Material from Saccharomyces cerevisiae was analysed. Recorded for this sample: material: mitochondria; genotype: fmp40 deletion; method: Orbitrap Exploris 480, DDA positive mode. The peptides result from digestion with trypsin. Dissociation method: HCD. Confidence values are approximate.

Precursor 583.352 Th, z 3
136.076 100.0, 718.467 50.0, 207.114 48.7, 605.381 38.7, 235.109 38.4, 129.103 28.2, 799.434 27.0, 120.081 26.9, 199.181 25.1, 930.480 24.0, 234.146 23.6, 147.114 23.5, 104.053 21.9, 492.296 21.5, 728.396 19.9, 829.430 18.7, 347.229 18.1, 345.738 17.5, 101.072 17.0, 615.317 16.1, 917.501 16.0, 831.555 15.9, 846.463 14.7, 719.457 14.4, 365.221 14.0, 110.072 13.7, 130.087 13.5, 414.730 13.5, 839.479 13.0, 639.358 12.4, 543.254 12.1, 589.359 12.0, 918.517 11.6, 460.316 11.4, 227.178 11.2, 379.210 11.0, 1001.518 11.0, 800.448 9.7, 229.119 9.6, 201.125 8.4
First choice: LLQHLLLAQEEILSK
Reliability: very high
Formula: C80H138N20O23; Bonds covered: 11 of 14; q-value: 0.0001; Taxon: Saccharomyces cerevisiae; Neutral mass: 1747.034 Da
Peak assignments:
b6	718.47
b5	605.38
y1-H2O	129.10
a2	199.18
y2	234.15
y1	147.11
b4	492.30
y7-NH3	829.43
y3	347.23
Imm-Q	101.07
y8	917.50
b7	831.56
y7	846.46
Imm-H	110.07
y1-NH3	130.09
y7-H2O²⁺	414.73
y5	589.36
y4	460.32
b2	227.18
int. LQH	379.21